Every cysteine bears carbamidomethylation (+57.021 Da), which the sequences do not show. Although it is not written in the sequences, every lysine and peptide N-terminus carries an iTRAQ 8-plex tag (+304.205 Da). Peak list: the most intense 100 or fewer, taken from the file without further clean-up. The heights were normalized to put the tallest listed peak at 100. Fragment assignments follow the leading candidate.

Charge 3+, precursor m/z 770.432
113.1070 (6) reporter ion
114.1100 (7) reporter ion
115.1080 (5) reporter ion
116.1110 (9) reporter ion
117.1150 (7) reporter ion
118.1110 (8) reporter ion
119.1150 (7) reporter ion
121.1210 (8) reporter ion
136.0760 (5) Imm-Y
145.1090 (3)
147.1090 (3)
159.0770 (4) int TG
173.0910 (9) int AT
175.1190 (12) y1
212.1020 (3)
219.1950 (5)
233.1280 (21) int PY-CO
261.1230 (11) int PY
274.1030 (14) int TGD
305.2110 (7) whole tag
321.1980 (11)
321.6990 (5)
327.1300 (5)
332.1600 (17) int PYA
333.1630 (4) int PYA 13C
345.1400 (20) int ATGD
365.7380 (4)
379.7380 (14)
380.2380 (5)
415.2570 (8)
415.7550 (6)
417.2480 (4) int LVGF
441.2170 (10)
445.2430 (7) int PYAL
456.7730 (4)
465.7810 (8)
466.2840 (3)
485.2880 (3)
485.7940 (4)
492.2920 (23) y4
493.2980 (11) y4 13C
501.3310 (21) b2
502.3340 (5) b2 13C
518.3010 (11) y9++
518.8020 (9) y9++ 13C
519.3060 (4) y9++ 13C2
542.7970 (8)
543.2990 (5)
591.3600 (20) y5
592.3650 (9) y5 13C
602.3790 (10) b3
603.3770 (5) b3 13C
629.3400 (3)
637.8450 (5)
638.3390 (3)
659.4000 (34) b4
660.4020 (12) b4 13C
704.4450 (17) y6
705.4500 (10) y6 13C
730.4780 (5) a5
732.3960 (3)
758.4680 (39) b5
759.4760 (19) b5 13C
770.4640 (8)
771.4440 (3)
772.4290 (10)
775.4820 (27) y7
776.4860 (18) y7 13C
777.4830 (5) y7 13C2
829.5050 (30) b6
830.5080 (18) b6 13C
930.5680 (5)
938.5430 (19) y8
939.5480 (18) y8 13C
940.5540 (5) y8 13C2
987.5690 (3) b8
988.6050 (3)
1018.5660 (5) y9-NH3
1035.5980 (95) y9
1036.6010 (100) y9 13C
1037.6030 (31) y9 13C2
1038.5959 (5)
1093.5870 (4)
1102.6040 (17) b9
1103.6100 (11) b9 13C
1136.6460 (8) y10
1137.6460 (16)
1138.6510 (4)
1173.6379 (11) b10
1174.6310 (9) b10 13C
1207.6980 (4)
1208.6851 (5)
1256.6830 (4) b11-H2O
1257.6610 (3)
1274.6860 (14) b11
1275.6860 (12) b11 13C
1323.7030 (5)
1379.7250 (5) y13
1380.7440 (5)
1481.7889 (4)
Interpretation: PVTGVATGDATPYALVGFLR
Estimated probability: 0.99
Theoretical neutral mass: 2308.2734 Da
Share of listed intensity explained: 81%
Backbone bonds with an ion: 16 of 19
Species: Phaeodactylum tricornutum
Cleavage: one end was not made by the enzyme

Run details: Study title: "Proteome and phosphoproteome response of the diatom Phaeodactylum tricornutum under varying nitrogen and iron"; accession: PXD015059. Sample organism: Phaeodactylum tricornutum. Trypsin digestion, iTRAQ 8-plex labelling, fractionation, IMAC phosphopeptide enrichment for phospho runs, LC-MS/MS on LTQ Orbitrap Velos or Velos Pro. Sample details: material: cells. Digest: trypsin. The instrument was LTQ Orbitrap Velos.